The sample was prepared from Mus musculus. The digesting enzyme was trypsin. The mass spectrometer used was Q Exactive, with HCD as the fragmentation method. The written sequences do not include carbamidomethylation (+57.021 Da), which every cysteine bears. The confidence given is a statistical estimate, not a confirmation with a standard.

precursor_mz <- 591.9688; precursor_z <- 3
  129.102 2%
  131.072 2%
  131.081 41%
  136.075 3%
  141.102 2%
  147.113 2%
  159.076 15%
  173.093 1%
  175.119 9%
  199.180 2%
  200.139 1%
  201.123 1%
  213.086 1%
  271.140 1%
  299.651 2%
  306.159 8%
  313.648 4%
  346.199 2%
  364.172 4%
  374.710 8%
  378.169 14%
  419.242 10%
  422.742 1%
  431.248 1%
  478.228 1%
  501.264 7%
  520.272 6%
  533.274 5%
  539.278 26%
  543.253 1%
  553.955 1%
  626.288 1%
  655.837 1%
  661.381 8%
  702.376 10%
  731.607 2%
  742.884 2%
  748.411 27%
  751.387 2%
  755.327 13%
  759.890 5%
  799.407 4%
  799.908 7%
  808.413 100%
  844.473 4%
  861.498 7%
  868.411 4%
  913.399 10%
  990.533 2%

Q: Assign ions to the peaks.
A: y1 +R 175.119, y2 +M 306.159, y3 +L 419.242, y4 +K(gg) 661.381, y5 +S 748.411, y5 2+ 374.710, y6 +I 861.498, y6 2+ 431.248, y7 +E 990.533, y10 2+ +RQE 702.376, y11 2+ +D 759.890, y12 2+ +P 808.413, y12 3+ 539.278, b2 +SA 159.076, b8 913.399, y6-NH3 844.473, y6-NH3 2+ 422.742, y12-H2O 2+ 799.407, y12-NH3 2+ 799.908, a2 131.081, internal IS 201.123, internal PD 213.086, internal RQEE 543.253, internal PDRQE 626.288, internal PDRQEE 755.327

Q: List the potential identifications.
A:
#1 SAPDRQEEISK(gg)LMR (confidence 0.99)